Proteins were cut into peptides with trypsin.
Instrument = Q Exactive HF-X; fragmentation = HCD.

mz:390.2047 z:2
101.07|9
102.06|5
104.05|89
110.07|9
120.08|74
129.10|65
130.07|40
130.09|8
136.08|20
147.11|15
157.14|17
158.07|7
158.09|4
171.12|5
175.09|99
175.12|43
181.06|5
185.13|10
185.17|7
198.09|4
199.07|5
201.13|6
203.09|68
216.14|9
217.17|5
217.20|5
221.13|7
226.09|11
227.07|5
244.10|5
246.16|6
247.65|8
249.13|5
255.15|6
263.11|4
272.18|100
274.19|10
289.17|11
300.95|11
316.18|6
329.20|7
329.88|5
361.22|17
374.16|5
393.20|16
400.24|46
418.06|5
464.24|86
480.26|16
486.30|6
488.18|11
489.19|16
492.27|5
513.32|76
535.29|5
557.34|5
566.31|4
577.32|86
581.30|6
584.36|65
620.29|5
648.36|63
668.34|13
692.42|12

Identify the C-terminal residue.
Arginine, i.e. R.

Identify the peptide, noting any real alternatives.
MAIAM[Oxidation]AR [high]

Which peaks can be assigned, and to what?
104.05 immonium M
157.14 internal AI-CO
158.09 y(1)-NH3
175.09 a(2)
175.12 y(1)
185.13 internal AI
203.09 b(2)
246.16 y(2)
289.17 y(5)++
316.18 b(3)
329.20 y(3)-CH4SO
393.20 y(3)
400.24 y(4)-CH4SO
464.24 y(4)
513.32 y(5)-CH4SO
577.32 y(5)
584.36 y(6)-CH4SO
648.36 y(6)

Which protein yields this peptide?
Inosine-5'-monophosphate dehydrogenase (guaB, A0A2R8A4L3, Carnobacterium divergens), residues 61 to 67 (shared; other genes: 2).

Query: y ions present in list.
y1, y2, y3, y4, y5 and y6.

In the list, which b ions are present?
b2 and b3.

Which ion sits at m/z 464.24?
Peak m/z 464.24 -> y(4): the last 4 residues (AMAR), charge 1+.